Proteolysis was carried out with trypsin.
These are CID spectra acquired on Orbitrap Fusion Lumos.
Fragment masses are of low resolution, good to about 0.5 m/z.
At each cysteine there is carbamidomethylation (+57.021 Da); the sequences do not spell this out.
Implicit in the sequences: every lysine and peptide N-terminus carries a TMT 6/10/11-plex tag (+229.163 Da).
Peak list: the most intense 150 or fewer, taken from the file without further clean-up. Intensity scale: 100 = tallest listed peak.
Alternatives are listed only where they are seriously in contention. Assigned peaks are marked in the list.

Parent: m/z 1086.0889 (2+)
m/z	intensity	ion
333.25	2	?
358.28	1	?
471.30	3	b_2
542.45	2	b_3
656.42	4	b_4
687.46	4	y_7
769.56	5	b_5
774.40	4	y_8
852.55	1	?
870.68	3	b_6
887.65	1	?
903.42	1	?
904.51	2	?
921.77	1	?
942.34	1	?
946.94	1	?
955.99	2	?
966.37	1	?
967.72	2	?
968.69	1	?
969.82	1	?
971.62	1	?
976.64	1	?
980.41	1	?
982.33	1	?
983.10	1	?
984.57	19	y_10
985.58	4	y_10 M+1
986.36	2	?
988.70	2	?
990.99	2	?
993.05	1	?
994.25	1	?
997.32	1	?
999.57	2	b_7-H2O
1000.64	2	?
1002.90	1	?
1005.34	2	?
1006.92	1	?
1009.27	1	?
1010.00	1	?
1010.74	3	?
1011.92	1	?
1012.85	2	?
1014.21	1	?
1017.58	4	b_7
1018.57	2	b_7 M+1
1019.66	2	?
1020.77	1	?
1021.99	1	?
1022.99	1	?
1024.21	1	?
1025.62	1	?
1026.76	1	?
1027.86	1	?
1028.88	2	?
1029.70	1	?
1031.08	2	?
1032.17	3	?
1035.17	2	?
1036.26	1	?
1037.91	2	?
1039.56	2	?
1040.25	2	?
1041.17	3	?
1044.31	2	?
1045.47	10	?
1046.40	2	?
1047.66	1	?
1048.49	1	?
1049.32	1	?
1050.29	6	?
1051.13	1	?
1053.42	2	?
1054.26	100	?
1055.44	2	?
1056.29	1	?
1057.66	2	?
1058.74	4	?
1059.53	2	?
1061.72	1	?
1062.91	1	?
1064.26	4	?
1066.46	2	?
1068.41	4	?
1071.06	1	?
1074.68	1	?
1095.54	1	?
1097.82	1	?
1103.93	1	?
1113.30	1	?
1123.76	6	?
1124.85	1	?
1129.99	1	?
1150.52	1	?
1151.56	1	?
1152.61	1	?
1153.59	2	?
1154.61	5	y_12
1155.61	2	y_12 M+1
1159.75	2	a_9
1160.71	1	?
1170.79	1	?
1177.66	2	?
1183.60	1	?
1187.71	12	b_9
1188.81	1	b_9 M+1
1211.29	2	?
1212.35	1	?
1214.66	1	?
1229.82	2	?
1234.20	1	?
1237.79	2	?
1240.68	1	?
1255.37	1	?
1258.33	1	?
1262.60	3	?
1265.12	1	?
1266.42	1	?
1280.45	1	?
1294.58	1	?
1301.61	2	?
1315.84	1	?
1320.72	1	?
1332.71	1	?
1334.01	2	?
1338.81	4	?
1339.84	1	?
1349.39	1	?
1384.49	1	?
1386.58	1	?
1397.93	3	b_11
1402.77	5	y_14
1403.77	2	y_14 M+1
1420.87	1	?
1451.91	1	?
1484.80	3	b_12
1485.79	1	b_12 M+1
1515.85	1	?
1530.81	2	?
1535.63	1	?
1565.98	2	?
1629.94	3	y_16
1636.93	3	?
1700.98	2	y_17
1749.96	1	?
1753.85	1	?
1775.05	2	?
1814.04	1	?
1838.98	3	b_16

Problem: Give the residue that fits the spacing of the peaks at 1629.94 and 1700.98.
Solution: Spacing 71.04 -> alanine (A), residue mass 71.04.

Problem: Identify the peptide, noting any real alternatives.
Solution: QLANITM[+15.9949]GLPLSPAADSAR
Posterior probability: 99%

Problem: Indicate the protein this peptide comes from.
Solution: WD repeat-containing protein 7 (Wdr7, Q920I9), residues 1234 to 1252.

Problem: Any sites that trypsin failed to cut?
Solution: The peptide contains none.

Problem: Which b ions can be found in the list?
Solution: b2, b3, b4, b5, b6, b7, b9, b11, b12 and b16.